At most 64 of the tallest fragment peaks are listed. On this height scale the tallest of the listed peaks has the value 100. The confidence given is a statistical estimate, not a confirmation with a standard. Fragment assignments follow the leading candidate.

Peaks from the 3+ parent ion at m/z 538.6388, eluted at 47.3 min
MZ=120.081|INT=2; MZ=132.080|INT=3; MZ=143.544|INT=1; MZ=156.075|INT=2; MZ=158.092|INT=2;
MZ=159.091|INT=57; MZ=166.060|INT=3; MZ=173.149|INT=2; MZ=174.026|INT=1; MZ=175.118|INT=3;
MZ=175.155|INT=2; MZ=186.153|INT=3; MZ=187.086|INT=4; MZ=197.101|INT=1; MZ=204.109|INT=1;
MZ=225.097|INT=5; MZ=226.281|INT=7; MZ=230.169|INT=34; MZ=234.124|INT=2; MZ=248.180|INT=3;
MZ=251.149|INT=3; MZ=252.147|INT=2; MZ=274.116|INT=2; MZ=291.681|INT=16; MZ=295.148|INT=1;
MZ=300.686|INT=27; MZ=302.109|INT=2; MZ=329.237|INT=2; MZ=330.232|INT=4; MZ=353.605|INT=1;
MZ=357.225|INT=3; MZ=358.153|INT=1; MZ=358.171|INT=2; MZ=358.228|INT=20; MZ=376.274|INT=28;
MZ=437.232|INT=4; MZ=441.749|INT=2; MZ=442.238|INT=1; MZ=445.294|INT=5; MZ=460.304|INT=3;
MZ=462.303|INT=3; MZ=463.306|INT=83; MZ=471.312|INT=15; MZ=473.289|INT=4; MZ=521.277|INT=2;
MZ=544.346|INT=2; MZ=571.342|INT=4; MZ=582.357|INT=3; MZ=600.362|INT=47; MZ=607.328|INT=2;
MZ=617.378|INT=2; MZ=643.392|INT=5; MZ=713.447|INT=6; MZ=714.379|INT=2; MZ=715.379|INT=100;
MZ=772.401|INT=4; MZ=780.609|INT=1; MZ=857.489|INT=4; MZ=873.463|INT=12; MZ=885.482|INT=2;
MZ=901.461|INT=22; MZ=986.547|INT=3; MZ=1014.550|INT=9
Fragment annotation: 159.091 Imm-W; 197.101 internal-HS-CO; 225.097 internal-HS; 230.169 cleaved tag; 251.149 internal-LH; 291.681 y3-H2O++; 300.686 y3++; 330.232 a1; 357.225 y4++; 358.228 b1; 376.274 y1; 441.749 y5-NH3++; 445.294 y2-H2O; 463.306 y2; 471.312 b2; 582.357 y3-H2O; 600.362 b3; 713.447 y4; 715.379 b4; 873.463 a5; 901.461 b5; 986.547 a6; 1014.550 b6
Plausible peptides:
#1 [TMT6plex]-QLEDWLHSK[TMT6plex]	0.99
Molecular formula: C68[13C]8H118N16[15N]2O20
Calculated mass: 1612.8979 Da
Bonds covered: 8 of 8
Order not fixed by the main ion series: none

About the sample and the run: In terms of species, the sample is from Homo sapiens. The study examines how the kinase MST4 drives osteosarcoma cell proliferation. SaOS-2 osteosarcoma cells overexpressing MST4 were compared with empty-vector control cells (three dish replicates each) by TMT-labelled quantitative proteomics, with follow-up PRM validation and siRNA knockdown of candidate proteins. Conditions of this sample: strain: SaOS-2; material: osteosarcoma cells; tmt mix: MST4 overexpression and empty vector control, three replicates each. The protease used was trypsin. The instrument was Orbitrap Fusion, and the fragmentation method was HCD.